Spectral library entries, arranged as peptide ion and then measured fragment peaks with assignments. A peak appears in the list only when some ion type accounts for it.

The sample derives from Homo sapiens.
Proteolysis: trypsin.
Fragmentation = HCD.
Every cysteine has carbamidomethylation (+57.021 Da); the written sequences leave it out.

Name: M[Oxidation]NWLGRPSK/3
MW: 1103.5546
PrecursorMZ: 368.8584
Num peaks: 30
129.102 31 y1-H2O+
130.086 20 y1-NH3+
147.113 16 y1+
159.092 39 imm. W
198.087 11 b2-CH4SO+
234.144 6 y2+
245.058 6 b2-NH3+
262.085 9 b2+
272.663 55 y5++
313.188 8 y3-H2O+
320.200 7 y6-H2O++
327.214 20 internal LGR
329.205 99 y6++
331.197 23 y3+
347.526 15 precursor-CH4SO+++
363.184 12 precursor-NH3+++
379.175 12 b6-NH3++
384.166 4 b3-CH4SO+
398.215 15 internal GRPS
413.732 16 y7-NH3++
422.246 10 y7++
431.138 5 b3-NH3+
448.165 4 b3+
470.753 5 y8-NH3++
487.299 4 y4+
526.310 23 y5-H2O+
527.296 19 y5-NH3+
544.320 100 y5+
640.382 6 y6-NH3+
657.403 47 y6+
Match probability: 99%